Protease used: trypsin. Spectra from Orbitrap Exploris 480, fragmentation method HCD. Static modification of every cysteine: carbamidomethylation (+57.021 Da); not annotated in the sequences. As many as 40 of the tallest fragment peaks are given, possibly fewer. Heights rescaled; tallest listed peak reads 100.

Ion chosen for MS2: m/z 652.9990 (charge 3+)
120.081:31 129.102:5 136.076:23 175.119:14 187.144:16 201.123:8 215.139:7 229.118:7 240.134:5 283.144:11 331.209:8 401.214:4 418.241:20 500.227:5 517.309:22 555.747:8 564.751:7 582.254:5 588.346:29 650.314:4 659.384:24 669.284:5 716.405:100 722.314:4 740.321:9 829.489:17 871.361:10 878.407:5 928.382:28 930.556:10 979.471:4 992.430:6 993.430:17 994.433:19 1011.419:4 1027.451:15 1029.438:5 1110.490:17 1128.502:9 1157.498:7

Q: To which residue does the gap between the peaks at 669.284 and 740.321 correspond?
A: The gap comes to 71.037. The residue that fits is alanine (A), residue mass 71.037.

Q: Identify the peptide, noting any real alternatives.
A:
- VESEHSAMGVTLGAAVSGVR (confidence 99%)

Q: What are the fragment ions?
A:
y1: 175.119
internal TL-CO: 187.144
a2: 201.123
internal TL: 215.139
b2: 229.118
y3: 331.209
y4-NH3: 401.214
y4: 418.241
y5: 517.309
b11-H2O++: 555.747
b11++: 564.751
b5: 582.254
y6: 588.346
y7: 659.384
b6: 669.284
y8: 716.405
b7-H2O: 722.314
b7: 740.321
y9: 829.489
b8: 871.361
b9: 928.382
b10: 1027.451
b11-H2O: 1110.490
b11: 1128.502

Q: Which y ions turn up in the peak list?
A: y1, y3, y4, y5, y6, y7, y8 and y9.